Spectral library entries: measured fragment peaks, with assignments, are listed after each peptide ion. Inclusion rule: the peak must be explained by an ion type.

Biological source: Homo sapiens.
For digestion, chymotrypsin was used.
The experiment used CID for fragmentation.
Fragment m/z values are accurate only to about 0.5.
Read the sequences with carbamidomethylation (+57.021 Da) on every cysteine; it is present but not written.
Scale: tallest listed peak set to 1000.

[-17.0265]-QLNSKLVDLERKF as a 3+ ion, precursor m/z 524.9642
166.1, 54 = y1+ / 197.2, 51 = a2+ / 339.2, 49 = b3+
346.9, 1000 = y5++ / 404.5, 166 = y6++ / 426.2, 39 = b4+
450.4, 224 = y3+ or y11+++ / 453.7, 88 = y7++ / 510.2, 168 = y8++
519.3, 233 = prec-H2O+++ / 536.3, 28 = b5-H2O+ / 554.3, 72 = b5+
579.3, 197 = y4+ / 580.3, 71 = y4+ isotope / 618.1, 250 = y10++
640.5, 51 = b11++ / 649.4, 107 = b6-H2O+ / 667.3, 244 = b6+
668.4, 63 = b6+ isotope / 674.9, 92 = y11++ / 692.4, 116 = y5+
693.4, 53 = y5+ isotope / 704.6, 674 = b12++ / 766.4, 57 = b7+
767.4, 29 = b7+ isotope / 807.4, 227 = y6+ / 808.4, 122 = y6+ isotope
864.4, 32 = b8-NH3+ / 881.5, 360 = b8+ / 882.5, 187 = b8+ isotope
906.5, 27 = y7+
How sure: 99%

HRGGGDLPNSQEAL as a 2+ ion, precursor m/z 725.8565
294.2, 47 = b2+ / 560.5, 135 = b11++ / 563.3, 16 = b6-NH3+
580.3, 304 = b6+ / 581.3, 101 = b6+ isotope / 624.8, 294 = b12++
660.7, 1000 = b13++ / 693.4, 340 = b7+ / 694.4, 164 = b7+ isotope
740.4, 26 = y7-H2O+ / 758.4, 225 = y7+ / 759.4, 108 = y7+ isotope
871.5, 178 = y8+ / 872.5, 98 = y8+ isotope / 904.5, 56 = b9+
973.5, 29 = b10-H2O+ / 991.6, 23 = b10+ / 992.5, 15 = b10+ isotope
1119.5, 39 = b11+ / 1120.5, 29 = b11+ isotope / 1157.6, 38 = y12+
1158.6, 28 = y12+ isotope
How sure: 99%